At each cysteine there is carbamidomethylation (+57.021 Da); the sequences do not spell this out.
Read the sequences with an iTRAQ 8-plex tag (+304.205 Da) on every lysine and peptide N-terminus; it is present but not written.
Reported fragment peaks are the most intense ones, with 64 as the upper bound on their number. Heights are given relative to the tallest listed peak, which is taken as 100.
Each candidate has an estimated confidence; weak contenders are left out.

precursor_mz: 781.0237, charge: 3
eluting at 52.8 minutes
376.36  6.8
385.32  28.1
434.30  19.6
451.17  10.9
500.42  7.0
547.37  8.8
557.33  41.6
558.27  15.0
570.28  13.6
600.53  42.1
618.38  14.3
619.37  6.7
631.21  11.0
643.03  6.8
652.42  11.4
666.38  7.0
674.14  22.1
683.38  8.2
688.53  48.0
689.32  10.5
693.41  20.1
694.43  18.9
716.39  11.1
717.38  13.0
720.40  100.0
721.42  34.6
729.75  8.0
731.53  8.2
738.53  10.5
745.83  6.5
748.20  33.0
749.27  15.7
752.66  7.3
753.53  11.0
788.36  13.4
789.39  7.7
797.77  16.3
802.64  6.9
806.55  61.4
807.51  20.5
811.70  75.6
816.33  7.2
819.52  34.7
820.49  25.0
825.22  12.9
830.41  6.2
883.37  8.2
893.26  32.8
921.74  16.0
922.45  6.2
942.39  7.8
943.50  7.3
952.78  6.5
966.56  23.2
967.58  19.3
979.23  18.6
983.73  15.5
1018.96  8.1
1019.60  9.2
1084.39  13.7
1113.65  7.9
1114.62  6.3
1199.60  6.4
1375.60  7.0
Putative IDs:
#1 ECVICM(+15.99)M(+15.99)DFVYGDPIR: 0.99
PTMs: oxidation on M6 and oxidation on M7; Calculated mass: 2340.0565 Da; Precursor mass error: -3.1 ppm; Explained intensity: 56%; Backbone bonds with an ion: 10 of 15; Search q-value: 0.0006; Precursor neutral mass: 2340.049 Da
Fragment assignments: y3 385.32, b1 434.30, y4 500.42, y5 557.33, y5 13C 558.27, y11^2 or b8^2 688.53, b3 693.41, y6 720.40, y6 13C 721.42, b4 806.55, b4 13C 807.51, b10^2 811.70, y7 819.52, y13^2 825.22, b11^2 893.26, b12^2 921.74, y8 or b5 966.56, b13^2 979.23, b15^2 1084.39, b6 1113.65, b6 13C 1114.62

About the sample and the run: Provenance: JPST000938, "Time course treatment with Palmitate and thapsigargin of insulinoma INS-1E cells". The sample was obtained from Rattus rattus. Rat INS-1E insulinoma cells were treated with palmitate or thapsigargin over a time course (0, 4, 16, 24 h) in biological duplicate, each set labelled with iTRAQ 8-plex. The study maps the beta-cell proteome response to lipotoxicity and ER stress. Recorded for this sample: material: INS-1E insulinoma cells; strain: INS-1E. The proteins had been digested by trypsin. These are CID spectra acquired on LTQ Orbitrap Velos. Expect fragment mass errors of up to 0.5 m/z.